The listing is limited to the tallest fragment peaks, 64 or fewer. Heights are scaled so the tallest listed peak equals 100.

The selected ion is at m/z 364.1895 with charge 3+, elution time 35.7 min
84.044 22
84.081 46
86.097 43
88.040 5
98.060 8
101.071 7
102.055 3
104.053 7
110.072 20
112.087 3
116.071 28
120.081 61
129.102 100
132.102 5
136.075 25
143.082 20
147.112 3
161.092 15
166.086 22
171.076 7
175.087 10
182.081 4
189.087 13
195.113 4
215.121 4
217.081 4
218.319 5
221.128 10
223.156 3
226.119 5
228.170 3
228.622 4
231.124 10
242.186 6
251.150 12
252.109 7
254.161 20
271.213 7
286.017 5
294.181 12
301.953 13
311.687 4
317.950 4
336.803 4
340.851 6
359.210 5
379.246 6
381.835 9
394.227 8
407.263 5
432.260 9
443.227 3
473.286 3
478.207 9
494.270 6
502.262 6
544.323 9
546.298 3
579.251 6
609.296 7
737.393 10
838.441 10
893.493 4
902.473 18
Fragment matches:
- immonium K-NH3, 84.08
- immonium L/I, 86.10
- immonium D, 88.04
- immonium H, 110.07
- immonium F, 120.08
- a2, 161.09
- y1, 166.09
- b2-H2O, 171.08
- b2, 189.09
- y2, 294.18
- int KHL, 379.25
- y6++, 394.23
- y3, 407.26
- y7-NH3++, 443.23
- int DKHL, 494.27
- y8++, 502.26
- y4, 544.32
- y7, 902.47
Shortlist: {"STDDKHLKF": "99%"}
Precursor mass error: +1.1 ppm; Protein's organism: Homo sapiens

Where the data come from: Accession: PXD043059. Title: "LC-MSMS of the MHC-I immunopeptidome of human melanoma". The sample comes from Homo sapiens. The sample: extract: MHC class I immunoprecipitated peptides. Enzyme: none (no digestion step). The data come from orbitrap.